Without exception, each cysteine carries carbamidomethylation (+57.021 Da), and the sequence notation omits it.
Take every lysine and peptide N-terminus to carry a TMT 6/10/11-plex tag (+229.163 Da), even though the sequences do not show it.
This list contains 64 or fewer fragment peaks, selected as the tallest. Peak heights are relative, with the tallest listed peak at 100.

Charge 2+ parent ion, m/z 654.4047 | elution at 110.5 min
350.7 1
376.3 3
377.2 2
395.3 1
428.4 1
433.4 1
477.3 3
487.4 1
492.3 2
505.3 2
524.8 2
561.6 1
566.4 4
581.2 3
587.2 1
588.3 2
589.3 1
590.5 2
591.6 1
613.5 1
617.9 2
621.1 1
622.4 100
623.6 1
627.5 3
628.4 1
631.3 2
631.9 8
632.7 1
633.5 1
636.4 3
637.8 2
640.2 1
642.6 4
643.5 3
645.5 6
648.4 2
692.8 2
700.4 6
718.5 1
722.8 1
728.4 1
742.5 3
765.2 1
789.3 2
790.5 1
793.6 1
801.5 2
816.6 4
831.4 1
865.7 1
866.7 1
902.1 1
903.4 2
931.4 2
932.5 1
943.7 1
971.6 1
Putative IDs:
* M(+15.99)DLLLTK [very likely, 90%]
Modified residues: oxidation on M1
Chemical formula: C53[13C]8H108N10[15N]2O16S
Calculated monoisotopic mass: 1306.7936 Da
Mass error: +0.9 ppm
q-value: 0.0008
Taxon: Homo sapiens
Residues whose order the peaks leave open: M1-D2
Interpreted peaks:
m/z 645.5: precursor-H2O(2+)
m/z 700.4: b4-H2O
m/z 816.6: y5
m/z 376.3: y1
m/z 477.3: y2
m/z 590.5: y3
m/z 591.6: y3 13C

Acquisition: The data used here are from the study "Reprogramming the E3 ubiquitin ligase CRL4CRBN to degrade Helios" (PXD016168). Sampled organism(s): Homo sapiens. Sample details: run type: fraction series; strain: Jurkat; material: cells; health: T-cell acute lymphoblastic leukemia cell line; time: 4 hours; tmt channels: vehicle (DMSO) x3, ALV1 1 µM, ALV2 1 µM; fraction: 13. Protein cleavage by trypsin. Spectra from Orbitrap Fusion Lumos, fragmentation method CID. MS2 resolution: low (0.5 m/z tolerance).